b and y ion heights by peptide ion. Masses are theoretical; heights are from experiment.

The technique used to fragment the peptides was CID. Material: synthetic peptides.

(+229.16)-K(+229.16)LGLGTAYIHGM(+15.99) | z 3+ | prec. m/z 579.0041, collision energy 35
223.075 : 4 [y2]
294.218 : 2 [b1^2]
350.760 : 2 [b2^2]
360.134 : 7 [y3]
379.270 : 3 [b3^2]
435.812 : 4 [b4^2]
464.323 : 3 [b5^2]
473.218 : 2 [y4]
514.847 : 7 [b6^2]
518.250 : 2 [y10^2]
550.366 : 28 [b7^2]
631.897 : 91 [b8^2]
688.439 : 100 [b9^2]
707.318 : 2 [y6]
756.969 : 9 [b10^2]
757.534 : 11 [b3]
785.479 : 3 [b11^2]
865.387 : 1 [y8]
1262.787 : 1 [b8]
1375.871 : 1 [b9]

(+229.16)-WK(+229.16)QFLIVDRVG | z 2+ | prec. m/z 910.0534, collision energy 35
329.698 : 3 [y6^2]
331.209 : 32 [y3]
386.240 : 1 [y7^2]
416.250 : 5 [b1]
446.236 : 5 [y4]
459.774 : 1 [y8^2]
523.803 : 1 [y9^2]
545.304 : 9 [y5]
581.363 : 39 [b5^2]
637.905 : 45 [b6^2]
658.388 : 26 [y6]
687.439 : 26 [b7^2]
702.432 : 14 [y10^2]
744.953 : 68 [b8^2]
771.472 : 12 [y7]
773.507 : 28 [b2]
823.003 : 100 [b9^2]
872.537 : 25 [b10^2]
918.541 : 6 [y8]
1046.599 : 9 [y9]
1048.634 : 15 [b4]
1161.719 : 20 [b5]
1274.802 : 14 [b6]
1373.871 : 10 [b7]
1403.857 : 11 [y10]
1488.898 : 58 [b8]
1644.999 : 5 [b9]

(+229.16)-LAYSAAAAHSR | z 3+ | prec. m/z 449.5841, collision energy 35
175.119 : 14 [y1]
200.109 : 14 [y3^2]
235.627 : 22 [y4^2]
262.151 : 25 [y2]
271.146 : 36 [y5^2]
306.664 : 47 [y6^2]
342.183 : 25 [y7^2]
343.254 : 8 [b1]
385.699 : 28 [y8^2]
399.210 : 72 [y3]
414.291 : 44 [b2]
467.230 : 8 [y9^2]
470.247 : 100 [y4]
502.749 : 14 [y10^2]
541.284 : 97 [y5]
543.301 : 31 [b9^2]
577.355 : 39 [b3]
586.817 : 11 [b10^2]
612.321 : 50 [y6]
664.387 : 31 [b4]
683.358 : 11 [y7]
735.424 : 83 [b5]
770.390 : 6 [y8]
806.461 : 36 [b6]
877.498 : 8 [b7]
948.535 : 6 [b8]

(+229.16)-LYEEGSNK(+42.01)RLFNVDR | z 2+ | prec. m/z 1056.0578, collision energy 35
343.254 : 3 [b1]
506.318 : 4 [b2]
596.806 : 1 [b8^2]
635.360 : 13 [b3]
650.326 : 2 [y5]
674.360 : 6 [y11^2]
731.399 : 1 [b10^2]
738.881 : 8 [y12^2]
763.410 : 6 [y6]
764.403 : 17 [b4]
803.403 : 2 [y13^2]
804.933 : 3 [b11^2]
821.424 : 2 [b5]
861.954 : 5 [b12^2]
884.934 : 3 [y14^2]
908.456 : 2 [b6]
911.488 : 5 [b13^2]
969.002 : 100 [b14^2]
1022.499 : 5 [b7]
1192.605 : 3 [b8]
1347.713 : 3 [y11]
1348.706 : 6 [b9]
1461.790 : 1 [b10]
1476.755 : 1 [y12]
1608.858 : 1 [b11]
1936.997 : 20 [b14]

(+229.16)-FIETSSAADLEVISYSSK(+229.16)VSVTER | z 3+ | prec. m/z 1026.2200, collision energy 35
345.693 : 3 [y6^2]
377.239 : 17 [b1]
405.209 : 5 [y3]
490.323 : 18 [b2]
504.278 : 5 [y4]
524.322 : 3 [y7^2]
567.838 : 6 [y8^2]
591.310 : 19 [y5]
611.354 : 5 [y9^2]
619.365 : 37 [b3]
690.378 : 19 [y6]
692.885 : 6 [y10^2]
720.413 : 17 [b4]
736.401 : 22 [y11^2]
792.943 : 27 [y12^2]
807.445 : 12 [b5]
842.478 : 33 [y13^2]
894.477 : 18 [b6]
906.999 : 6 [y14^2]
963.541 : 100 [y15^2]
965.514 : 29 [b7]
1036.551 : 14 [b8]
1047.636 : 10 [y7]
1056.573 : 28 [y17^2]
1092.091 : 4 [y18^2]
1134.668 : 13 [y8]
1135.608 : 21 [y19^2]
1151.578 : 50 [b9]
1179.124 : 5 [y20^2]
1221.700 : 23 [y9]
1229.647 : 12 [y21^2]
1243.675 : 23 [b19^2]
1264.662 : 9 [b10]
1287.191 : 9 [b20^2]
1294.169 : 32 [y22^2]
1336.725 : 9 [b21^2]
1384.763 : 17 [y10]
1387.249 : 6 [b22^2]
1393.705 : 19 [b11]
1451.771 : 37 [b23^2]
1471.795 : 28 [y11]
1492.773 : 8 [b12]
1584.879 : 13 [y12]
1605.857 : 5 [b13]
1683.948 : 5 [y13]
1692.889 : 1 [b14]
1812.990 : 4 [y14]
1926.074 : 1 [y15]

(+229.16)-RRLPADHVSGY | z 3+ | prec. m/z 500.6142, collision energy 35
182.081 : 15 [y1]
239.103 : 6 [y2]
271.690 : 1 [b2^2]
326.135 : 6 [y3]
328.232 : 2 [b3^2]
339.148 : 1 [y6^2]
374.667 : 1 [y7^2]
386.271 : 5 [b1]
412.277 : 5 [b5^2]
423.193 : 3 [y8^2]
425.203 : 14 [y4]
469.790 : 100 [b6^2]
479.735 : 39 [y9^2]
538.320 : 31 [b7^2]
542.372 : 1 [b2]
562.262 : 21 [y5]
587.854 : 41 [b8^2]
631.370 : 12 [b9^2]
655.456 : 1 [b3]
659.881 : 32 [b10^2]
752.509 : 2 [b4]
938.573 : 1 [b6]